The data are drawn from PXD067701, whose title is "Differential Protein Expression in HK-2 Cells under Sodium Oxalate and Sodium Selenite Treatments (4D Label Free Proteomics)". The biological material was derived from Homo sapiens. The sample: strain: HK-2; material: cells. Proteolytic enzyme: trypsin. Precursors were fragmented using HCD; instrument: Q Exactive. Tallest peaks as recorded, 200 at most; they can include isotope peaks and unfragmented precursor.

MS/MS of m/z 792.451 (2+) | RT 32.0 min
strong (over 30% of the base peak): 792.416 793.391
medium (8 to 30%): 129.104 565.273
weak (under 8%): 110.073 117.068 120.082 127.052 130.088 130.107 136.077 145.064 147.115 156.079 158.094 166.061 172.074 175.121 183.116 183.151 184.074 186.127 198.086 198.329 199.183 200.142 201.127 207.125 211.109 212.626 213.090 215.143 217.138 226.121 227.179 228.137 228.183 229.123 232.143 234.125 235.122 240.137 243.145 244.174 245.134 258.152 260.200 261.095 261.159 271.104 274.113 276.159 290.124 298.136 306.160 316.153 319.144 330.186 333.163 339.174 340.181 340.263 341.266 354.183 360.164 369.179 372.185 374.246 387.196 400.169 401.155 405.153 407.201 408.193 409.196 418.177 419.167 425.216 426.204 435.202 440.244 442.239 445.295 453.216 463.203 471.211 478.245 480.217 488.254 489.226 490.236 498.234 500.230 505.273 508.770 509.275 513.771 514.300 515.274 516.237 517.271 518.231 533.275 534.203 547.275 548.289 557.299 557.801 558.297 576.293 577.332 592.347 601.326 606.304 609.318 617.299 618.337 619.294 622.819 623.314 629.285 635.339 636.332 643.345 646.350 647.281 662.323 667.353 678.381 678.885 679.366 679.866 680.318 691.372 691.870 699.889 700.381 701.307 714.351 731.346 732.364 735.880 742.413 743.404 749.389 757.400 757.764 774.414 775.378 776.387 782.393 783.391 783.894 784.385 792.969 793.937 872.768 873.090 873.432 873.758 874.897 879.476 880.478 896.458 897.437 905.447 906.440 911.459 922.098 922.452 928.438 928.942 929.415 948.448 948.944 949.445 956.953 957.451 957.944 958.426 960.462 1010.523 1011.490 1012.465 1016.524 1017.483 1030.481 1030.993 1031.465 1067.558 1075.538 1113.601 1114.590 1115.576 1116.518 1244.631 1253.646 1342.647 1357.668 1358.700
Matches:
  IILMPHHVEPLER (99%)
Modifications: none
Chemical formula: C72H118N20O18S
Calculated mass: 1582.8654 Da
Explained intensity: 12%
Bonds covered: 9 of 12
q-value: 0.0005
Protein match: Serpin H1 (SERPINH1, P50454)
Order not fixed by the main ion series: P10-E12
Annotation: [(1113.60, "y9+"), (227.18, "b2+"), (557.30, "y9++"), (340.26, "b3+"), (175.12, "y1+"), (879.48, "y7+"), (514.30, "y4+"), (110.07, "H immonium"), (557.80, "y9++ M+1"), (199.18, "a2+"), (508.77, "y8++"), (679.37, "y11++"), (742.41, "y6+"), (440.24, "y7++"), (509.28, "y8++ M+1"), (880.48, "y7+ M+1"), (643.35, "y5+"), (1016.52, "y8+"), (679.87, "y11++ M+1"), (558.30, "y9++ M+2"), (622.82, "y10++"), (341.27, "b3+ M+1"), (1244.63, "y10+"), (228.18, "b2+ M+1"), (548.29, "y9-H2O++"), (158.09, "y1-NH3+")]